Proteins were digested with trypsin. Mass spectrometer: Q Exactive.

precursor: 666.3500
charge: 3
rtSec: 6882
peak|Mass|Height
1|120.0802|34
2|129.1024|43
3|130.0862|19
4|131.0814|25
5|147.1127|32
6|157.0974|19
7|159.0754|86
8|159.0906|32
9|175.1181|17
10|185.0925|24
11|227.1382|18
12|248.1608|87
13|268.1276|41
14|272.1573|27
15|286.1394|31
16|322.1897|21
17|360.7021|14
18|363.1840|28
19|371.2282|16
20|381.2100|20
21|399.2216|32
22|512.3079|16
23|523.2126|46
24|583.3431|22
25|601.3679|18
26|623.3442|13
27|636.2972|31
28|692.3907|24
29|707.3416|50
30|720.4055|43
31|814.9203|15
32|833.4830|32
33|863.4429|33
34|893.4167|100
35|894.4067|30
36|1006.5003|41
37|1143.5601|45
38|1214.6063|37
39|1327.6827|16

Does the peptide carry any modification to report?
Yes. To report: carbamidomethylation on C15.

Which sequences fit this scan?
TGLPSTLLAHIWALC[Carbamidomethyl]DTK, strong

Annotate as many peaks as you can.
- 129.1024: y1-18
- 130.0862: y1-17
- 131.0814: a2
- 147.1127: y1
- 157.0974: PS-28 internal
- 159.0754: b2
- 159.0906: Imm-W
- 185.0925: PS internal
- 248.1608: y2
- 268.1276: PST-18 internal
- 272.1573: b3
- 286.1394: PST internal
- 363.1840: y3
- 399.2216: LPST internal
- 512.3079: PSTLL internal
- 523.2126: y4
- 583.3431: PSTLLA internal
- 636.2972: y5
- 707.3416: y6
- 814.9203: y14^2
- 863.4429: y15^2
- 893.4167: y7
- 1006.5003: y8
- 1143.5601: y9
- 1214.6063: y10
- 1327.6827: y11

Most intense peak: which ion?
Assignment for m/z 893.4167: y7, i.e. the last 7 residues (WALCDTK), charge 1+.